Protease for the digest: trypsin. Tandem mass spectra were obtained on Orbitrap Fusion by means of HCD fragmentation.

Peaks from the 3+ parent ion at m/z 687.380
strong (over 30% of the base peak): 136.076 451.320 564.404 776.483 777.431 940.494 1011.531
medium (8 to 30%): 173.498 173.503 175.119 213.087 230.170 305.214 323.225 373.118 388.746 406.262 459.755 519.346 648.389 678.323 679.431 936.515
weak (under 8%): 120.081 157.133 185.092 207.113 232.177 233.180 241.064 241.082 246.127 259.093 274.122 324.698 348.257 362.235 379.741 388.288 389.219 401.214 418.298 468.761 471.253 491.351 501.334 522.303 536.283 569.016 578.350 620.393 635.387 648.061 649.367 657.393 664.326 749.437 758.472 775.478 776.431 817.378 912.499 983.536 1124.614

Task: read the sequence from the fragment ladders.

The precursor ion at m/z 687.380 carries charge 3+, so its neutral mass is 2059.118 Da.

y series | from C-terminus | start H2O + H+ (19.018):
y1 451.320: +432.302 = K(+304.21)
y2 564.404: +113.084 = L/I
y3 679.431: +115.027 = D
y4 776.483: +97.052 = P
y5 936.515: +160.032 = C(+57.02)
The gap from the last y ion to the whole peptide (MH+) is 1123.61, which corresponds to an open gap

b series read N-terminus first; origin at a proton (1.007):
b1 406.262: +405.255 = T with the terminal +304.21
b2 519.346: +113.084 = L/I
b3 648.389: +129.043 = E
b4 777.431: +129.042 = E
b5 940.494: +163.063 = Y
b6 1011.531: +71.037 = A
b7 1124.614: +113.083 = L/I

The matched peptide is (tmtpro)-TIEEYAIC(cam)PDLK(tmtpro), calculated mass 2059.116 Da. The ladders do not distinguish L from I.

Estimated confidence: firm, 99%
Fragment annotation:
mz,ion
136.076,immonium Y
185.092,internal PD-28
213.087,internal PD
241.082,internal EE-18
246.127,internal IC(cam)-28
259.093,internal EE
274.122,internal IC(cam)
305.214,tag ion
373.118,internal C(cam)PD
379.741,y4-18(2+)
388.746,y4(2+)
406.262,b1
451.320,y1
459.755,y5-18(2+)
468.761,y5(2+)
491.351,a2
501.334,b2-18
519.346,b2
564.404,y2
620.393,a3
648.389,b3
679.431,y3
749.437,a4
758.472,y4-18
776.483,y4
777.431,b4
912.499,a5
936.515,y5
940.494,b5
983.536,a6
1011.531,b6
1124.614,b7